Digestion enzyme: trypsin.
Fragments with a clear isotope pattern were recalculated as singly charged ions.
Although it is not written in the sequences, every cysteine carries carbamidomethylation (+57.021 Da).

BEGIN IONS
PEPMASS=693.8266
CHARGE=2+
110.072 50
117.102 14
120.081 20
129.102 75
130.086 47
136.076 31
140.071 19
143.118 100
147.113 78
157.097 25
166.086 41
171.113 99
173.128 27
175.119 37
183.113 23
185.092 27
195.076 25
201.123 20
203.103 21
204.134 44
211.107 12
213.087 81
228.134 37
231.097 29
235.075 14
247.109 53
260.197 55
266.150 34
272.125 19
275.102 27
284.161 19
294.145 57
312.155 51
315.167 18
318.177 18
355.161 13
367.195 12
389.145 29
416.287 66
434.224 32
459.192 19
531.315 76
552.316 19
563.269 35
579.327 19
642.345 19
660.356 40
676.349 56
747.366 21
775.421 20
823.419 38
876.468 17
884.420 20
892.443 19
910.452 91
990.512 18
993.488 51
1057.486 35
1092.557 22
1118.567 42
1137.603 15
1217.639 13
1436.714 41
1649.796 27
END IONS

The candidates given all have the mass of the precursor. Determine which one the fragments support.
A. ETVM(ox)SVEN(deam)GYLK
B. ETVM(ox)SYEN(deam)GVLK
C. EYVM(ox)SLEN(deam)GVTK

The answer is B.

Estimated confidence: 0.99
Explained peaks: 129.102 (y1-18); 130.086 (y1-17); 136.076 (immonium Y); 147.113 (y1); 203.103 (a2); 213.087 (b2-18); 231.097 (b2); 260.197 (y2); 272.125 (int(N(deam)GV)); 312.155 (b3-18); 416.287 (y4); 459.192 (b4-18); 531.315 (y5); 642.345 (y6-18); 660.356 (y6); 823.419 (y7); 892.443 (y8-18); 910.452 (y8); 993.488 (y9-64); 1057.486 (y9); 1092.557 (y10-64)